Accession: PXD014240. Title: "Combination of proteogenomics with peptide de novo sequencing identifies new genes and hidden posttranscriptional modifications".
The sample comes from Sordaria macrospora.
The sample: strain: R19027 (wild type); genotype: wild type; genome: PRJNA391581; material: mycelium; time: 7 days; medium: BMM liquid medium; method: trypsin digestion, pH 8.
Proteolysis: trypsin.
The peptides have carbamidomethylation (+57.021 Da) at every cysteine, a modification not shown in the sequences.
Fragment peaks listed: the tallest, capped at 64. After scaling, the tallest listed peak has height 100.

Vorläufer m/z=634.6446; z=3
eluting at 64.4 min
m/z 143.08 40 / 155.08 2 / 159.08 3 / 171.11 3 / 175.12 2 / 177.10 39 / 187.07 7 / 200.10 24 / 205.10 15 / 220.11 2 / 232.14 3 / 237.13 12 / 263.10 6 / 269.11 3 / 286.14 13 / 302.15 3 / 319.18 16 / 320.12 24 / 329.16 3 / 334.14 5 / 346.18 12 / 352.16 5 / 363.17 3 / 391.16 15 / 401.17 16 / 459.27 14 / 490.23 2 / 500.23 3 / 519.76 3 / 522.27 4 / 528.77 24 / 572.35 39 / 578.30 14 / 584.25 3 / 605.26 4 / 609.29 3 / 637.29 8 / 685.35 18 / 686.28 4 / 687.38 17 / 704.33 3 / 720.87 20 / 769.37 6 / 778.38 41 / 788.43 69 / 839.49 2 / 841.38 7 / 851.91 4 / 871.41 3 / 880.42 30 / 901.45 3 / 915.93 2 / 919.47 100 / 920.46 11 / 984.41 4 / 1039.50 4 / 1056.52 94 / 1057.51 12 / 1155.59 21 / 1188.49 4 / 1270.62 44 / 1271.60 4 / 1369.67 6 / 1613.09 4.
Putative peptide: AAGFDAVDVHMTDIINGR
How sure: 0.99
Alternative assignments: none
PTMs: none
Molecular formula: C81H128N24O27S
Calculated monoisotopic mass: 1900.9101 Da
Precursor error: +1.0 ppm
Backbone bonds with an ion: 16 of 17
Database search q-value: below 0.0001
Protein match: Phosphoribosylformylglycinamidine synthase (SMACR_03769, A0A8S8ZIR4)
Residues: 1117-1134
Protein's organism: Sordaria macrospora
Observed mass: 1900.912 Da
Residues the ladder does not order: none
Ion assignments:
m/z 175.12: y1
m/z 232.14: y2
m/z 346.18: y3
m/z 459.27: y4
m/z 572.35: y5
m/z 687.38: y6
m/z 788.43: y7
m/z 919.47: y8
m/z 1056.52: y9
m/z 528.77: y9(2+)
m/z 1155.59: y10
m/z 578.30: y10(2+)
m/z 1270.62: y11
m/z 685.35: y12(2+)
m/z 720.87: y13(2+)
m/z 778.38: y14(2+)
m/z 851.91: y15(2+)
m/z 880.42: y16(2+)
m/z 200.10: b3
m/z 1039.50: y9-17
m/z 519.76: y9-18(2+)
m/z 769.37: y14-18(2+)
m/z 871.41: y16-18(2+)
m/z 329.16: b4-18
m/z 159.08: internal-DA-28
m/z 171.11: internal-AV
m/z 177.10: internal-GF-28
m/z 187.07: internal-DA
m/z 205.10: internal-GF
m/z 237.13: internal-VH
m/z 263.10: internal-FD
m/z 269.11: internal-HM
m/z 286.14: internal-DAV
m/z 320.12: internal-GFD
m/z 334.14: internal-FDA
m/z 352.16: internal-DVH
m/z 391.16: internal-AGFD
m/z 401.17: internal-DAVD